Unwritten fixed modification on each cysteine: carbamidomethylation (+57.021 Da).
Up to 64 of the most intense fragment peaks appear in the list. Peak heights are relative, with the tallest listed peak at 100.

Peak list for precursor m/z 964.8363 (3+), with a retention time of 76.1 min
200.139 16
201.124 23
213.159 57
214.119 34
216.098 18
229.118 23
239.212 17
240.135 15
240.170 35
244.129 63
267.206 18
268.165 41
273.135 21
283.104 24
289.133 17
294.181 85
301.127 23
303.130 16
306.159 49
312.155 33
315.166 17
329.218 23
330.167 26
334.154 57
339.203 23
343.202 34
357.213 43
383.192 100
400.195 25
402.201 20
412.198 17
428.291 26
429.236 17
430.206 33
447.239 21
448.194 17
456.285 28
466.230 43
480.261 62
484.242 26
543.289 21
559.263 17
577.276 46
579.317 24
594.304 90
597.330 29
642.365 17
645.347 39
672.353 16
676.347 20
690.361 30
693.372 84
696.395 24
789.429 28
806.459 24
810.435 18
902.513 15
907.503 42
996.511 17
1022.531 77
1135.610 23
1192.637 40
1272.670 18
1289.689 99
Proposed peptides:
1. VLSGVWFLSTGGVEGNPGIDTIVNWFK: secure, 99%
PTMs: none
Calculated mass: 2891.4858 Da
Error: +0.4 ppm
Intensity explained: 77%
Cleavages seen: 16 of 26
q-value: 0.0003
Precursor neutral mass: 2891.487 Da
Residues the ladder does not order: V1-L2, S3-G4, S9-N16, F26-K27
Annotated peaks: 294.181 (y2+ +FK) | 480.261 (y3+ +W) | 594.304 (y4+ +N) | 693.372 (y5+ +V) | 806.459 (y6+ +I) | 907.503 (y7+ +T) | 1022.531 (y8+ +D) | 1135.610 (y9+ +I) | 1192.637 (y10+ +G) | 1289.689 (y11+ +P) | 645.347 (y11++) | 213.159 (b2+ +VL) | 357.213 (b4+ +SG) | 456.285 (b5+ +V) | 642.365 (b6+ +W) | 789.429 (b7+ +F) | 902.513 (b8+ +L) | 577.276 (y4-NH3+) | 676.347 (y5-NH3+) | 1272.670 (y11-NH3+) | 339.203 (b4-H2O+) | 329.218 (a4+) | 201.124 (LS internal) | 214.119 (VN internal) | 216.098 (TGG internal) | 229.118 (VE internal) | 244.129 (SGV internal) | 268.165 (PGI internal) | 273.135 (NW-CO internal) | 301.127 (NW internal) | 303.130 (STGG internal) | 306.159 (WF-CO internal) | 312.155 (IDT-H2O internal) | 315.166 (TGGV internal) | 330.167 (IDT internal) | 334.154 (WF internal) | 383.192 (PGID internal) | 400.195 (VNW internal) | 429.236 (DTIV internal) | 430.206 (SGVW internal) | 447.239 (WFL internal) | 484.242 (PGIDT internal)

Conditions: The digesting enzyme was trypsin. Which fragmentation method? HCD.